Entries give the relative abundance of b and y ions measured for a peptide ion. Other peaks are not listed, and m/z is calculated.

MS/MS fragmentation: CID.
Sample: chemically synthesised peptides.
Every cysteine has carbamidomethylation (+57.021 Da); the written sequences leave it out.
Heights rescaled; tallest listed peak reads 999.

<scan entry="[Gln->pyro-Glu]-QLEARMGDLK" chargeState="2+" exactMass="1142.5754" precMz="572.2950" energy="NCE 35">
<MZ>260.197 395.716 432.245 563.286 581.304 712.345 719.387 884.393 997.477</MZ>
<rel_int>330 60 20 300 10 20 10 999 110</rel_int>
<ion>"y2" "y7++" "y4" "y5" "b5" "b6" "y6" "b8" "b9"</ion>
</scan>

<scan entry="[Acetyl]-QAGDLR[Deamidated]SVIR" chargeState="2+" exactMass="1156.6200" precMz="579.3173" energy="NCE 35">
<MZ>175.119 242.114 288.203 299.135 387.271 414.162 458.764 474.303 492.261 494.283 527.246 631.389 684.331 744.473 771.363 859.500 870.432 916.521 983.516 987.558</MZ>
<rel_int>120 80 350 40 100 210 40 629 30 999 360 210 130 160 70 110 70 260 290 400</rel_int>
<ion>"y1" "b2" "y2" "b3" "y3" "b4" "y8++" "y4" "b9++" "y9++" "b5" "y5" "b6" "y6" "b7" "y7" "b8" "y8" "b9" "y9"</ion>
</scan>

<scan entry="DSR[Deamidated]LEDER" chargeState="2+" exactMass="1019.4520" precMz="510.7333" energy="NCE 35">
<MZ>175.119 203.066 304.162 331.161 360.151 409.704 419.188 453.220 473.235 548.231 602.278 661.315 717.305 818.400 846.348</MZ>
<rel_int>80 80 310 20 430 360 320 160 310 789 100 999 130 60 30</rel_int>
<ion>"y1" "b2" "y2" "y5++" "b3" "y6++" "y3" "y7++" "b4" "y4" "b5" "y5" "b6" "y6" "b7"</ion>
</scan>

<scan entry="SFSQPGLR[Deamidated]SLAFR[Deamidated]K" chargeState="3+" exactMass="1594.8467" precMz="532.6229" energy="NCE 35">
<MZ>235.108 261.655 304.198 318.197 322.140 361.713 437.725 440.256 450.198 451.266 481.241 496.798 522.303 525.309 537.783 547.251 573.301 573.835 604.273 635.388 637.864 646.835 681.380 717.357 722.420 725.378 754.915 874.442 879.505 961.474</MZ>
<rel_int>190 10 60 20 60 30 70 110 230 180 20 50 380 20 10 10 130 659 30 70 60 20 999 100 170 80 110 10 30 30</rel_int>
<ion>"b2" "y4++" "y2" "y5++" "b3" "y6++" "b8++" "y7++" "b4" "y3" "b9++" "y8++" "y4" "y9++" "b10++" "b5" "b11++" "y10++" "b6" "y5" "y11++" "b12++" "y12++" "b7" "y6" "b13++" "y13++" "b8" "y7" "b9"</ion>
</scan>

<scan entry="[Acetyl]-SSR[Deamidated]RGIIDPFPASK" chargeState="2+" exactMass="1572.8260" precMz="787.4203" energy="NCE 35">
<MZ>402.235 513.272 530.268 646.356 670.852 679.383 700.374 714.367 722.899 761.383 813.458 874.467 928.485 987.551 1044.572 1172.606 1427.728</MZ>
<rel_int>210 20 10 889 10 20 40 10 20 50 60 20 999 10 90 130 20</rel_int>
<ion>"y4" "b9++" "b4" "y6" "b12++" "y12++" "b6" "b13++" "y13++" "y7" "b7" "y8" "b8" "y9" "y10" "b10" "b13"</ion>
</scan>

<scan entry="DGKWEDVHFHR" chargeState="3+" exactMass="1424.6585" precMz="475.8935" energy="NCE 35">
<MZ>175.119 298.656 301.151 308.640 312.178 348.190 405.704 415.688 459.246 470.225 484.217 487.230 557.751 563.265 596.305 616.273 626.281 627.312 655.823 695.374 731.299 830.368</MZ>
<rel_int>70 230 20 30 50 999 60 10 330 300 20 40 20 450 40 70 110 30 10 10 430 50</rel_int>
<ion>"y1" "y4++" "b3" "b5++" "y2" "y5++" "y6++" "b7++" "y3" "y7++" "b8++" "b4" "b9++" "y8++" "y4" "b5" "b10++" "y9++" "y10++" "y5" "b6" "b7"</ion>
</scan>

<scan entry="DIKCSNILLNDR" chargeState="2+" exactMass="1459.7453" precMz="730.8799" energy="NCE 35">
<MZ>290.146 357.213 404.189 517.244 529.289 586.311 604.276 616.824 630.357 643.824 673.366 718.319 743.441 831.403 857.484 944.487 1057.571 1104.547 1171.614 1232.642 1286.641</MZ>
<rel_int>10 20 130 320 20 30 30 849 350 10 999 40 80 70 120 470 80 809 40 50 110</rel_int>
<ion>"y2" "b3" "y3" "b4" "b9++" "b10++" "b5" "y10++" "y5" "b11++" "y11++" "b6" "y6" "b7" "y7" "b8" "b9" "y9" "b10" "y10" "b11"</ion>
</scan>